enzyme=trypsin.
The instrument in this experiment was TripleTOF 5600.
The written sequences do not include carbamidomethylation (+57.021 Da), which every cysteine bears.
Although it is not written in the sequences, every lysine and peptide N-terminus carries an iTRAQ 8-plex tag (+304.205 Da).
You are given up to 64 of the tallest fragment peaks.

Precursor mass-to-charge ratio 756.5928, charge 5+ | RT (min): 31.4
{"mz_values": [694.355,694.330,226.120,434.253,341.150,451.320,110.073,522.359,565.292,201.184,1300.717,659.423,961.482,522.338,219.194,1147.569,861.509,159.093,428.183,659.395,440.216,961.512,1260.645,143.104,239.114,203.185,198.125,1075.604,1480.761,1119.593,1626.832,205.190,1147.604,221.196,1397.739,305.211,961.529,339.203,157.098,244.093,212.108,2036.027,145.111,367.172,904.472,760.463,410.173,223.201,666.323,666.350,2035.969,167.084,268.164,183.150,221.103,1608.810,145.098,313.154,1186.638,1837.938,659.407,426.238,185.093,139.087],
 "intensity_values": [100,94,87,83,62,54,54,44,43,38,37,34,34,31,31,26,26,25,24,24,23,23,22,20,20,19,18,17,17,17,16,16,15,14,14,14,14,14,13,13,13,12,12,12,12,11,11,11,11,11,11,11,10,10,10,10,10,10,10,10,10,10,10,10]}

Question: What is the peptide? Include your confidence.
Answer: EMEPLGWIHTQPNESPQLSPQDVTTHAK [very strong]

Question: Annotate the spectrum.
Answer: y1 (451.320), y2 (522.359), y3 (659.407), y4 (760.463), y5 (861.509), y7 (1075.604), y9 (1300.717), b1 (434.253), b2 (565.292), b3 (694.330), b5 (904.472), b6 (961.482), b7 (1147.569), b8 (1260.645), b9 (1397.739), b11 (1626.832), b13 (1837.938), y8-NH3 (1186.638), b10-H2O (1480.761), b11-H2O (1608.810), b15-H2O (2035.969), a3 (666.350), int. SP-CO (157.098), int. SP (185.093), int. QP-CO (198.125), int. HT-H2O (221.103), int. QP (226.120), int. HT (239.114), int. NE (244.093), int. PLG (268.164), int. PQL (339.203), int. HTQ (367.172), int. SPQL (426.238), int. PQDV (440.216), immonium H (110.073), immonium W (159.093), tag ion (305.211)

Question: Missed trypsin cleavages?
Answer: None present.

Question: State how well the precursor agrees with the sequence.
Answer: The theoretical value, m/z 756.5922, yields a relative error of +0.8 ppm.

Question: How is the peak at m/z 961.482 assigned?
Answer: The peak at m/z 961.482 comes from b6, that is, the first 6 residues (EMEPLG), charge 1+.